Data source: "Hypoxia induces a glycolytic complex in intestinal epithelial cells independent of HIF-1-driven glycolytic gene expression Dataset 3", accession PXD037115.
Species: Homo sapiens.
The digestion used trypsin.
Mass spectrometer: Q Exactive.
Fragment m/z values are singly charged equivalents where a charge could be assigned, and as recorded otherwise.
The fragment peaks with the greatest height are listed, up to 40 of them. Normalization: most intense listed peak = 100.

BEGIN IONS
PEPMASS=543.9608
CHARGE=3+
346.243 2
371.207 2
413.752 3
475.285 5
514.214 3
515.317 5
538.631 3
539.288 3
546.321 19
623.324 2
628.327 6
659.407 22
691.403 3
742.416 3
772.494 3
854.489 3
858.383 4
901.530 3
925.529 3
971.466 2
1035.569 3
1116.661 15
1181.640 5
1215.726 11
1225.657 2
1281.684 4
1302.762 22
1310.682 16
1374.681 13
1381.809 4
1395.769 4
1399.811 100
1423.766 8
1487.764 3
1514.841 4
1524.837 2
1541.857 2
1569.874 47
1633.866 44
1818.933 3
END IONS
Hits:
1. DDPSVSKEILAEAKK: firm, 99%
Modifications: none | Molecular formula: C70H120N18O26 | Monoisotopic mass: 1628.8621 Da | Backbone bonds with an ion: 12 of 14 | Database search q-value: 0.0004 | Protein: Immunoglobulin G-binding protein A (spa, P38507) | Protein positions: 305-319 | Protein's organism: Staphylococcus aureus | Observed mass: 1628.861 Da | Residues the ladder does not order: A13-K15
Fragment assignments: 346.243 is y_3, 475.285 is y_4, 546.321 is y_5, 659.407 is y_6, 772.494 is y_7, 901.530 is y_8, 515.317 is y_9++, 1116.661 is y_10, 1215.726 is y_11, 1302.762 is y_12, 1399.811 is y_13, 1514.841 is y_14, 514.214 is b_5, 858.383 is b_8, 971.466 is b_9, 1381.809 is y_13-H2O, 691.403 is y_13-H2O++, 628.327 is PSVSKE internal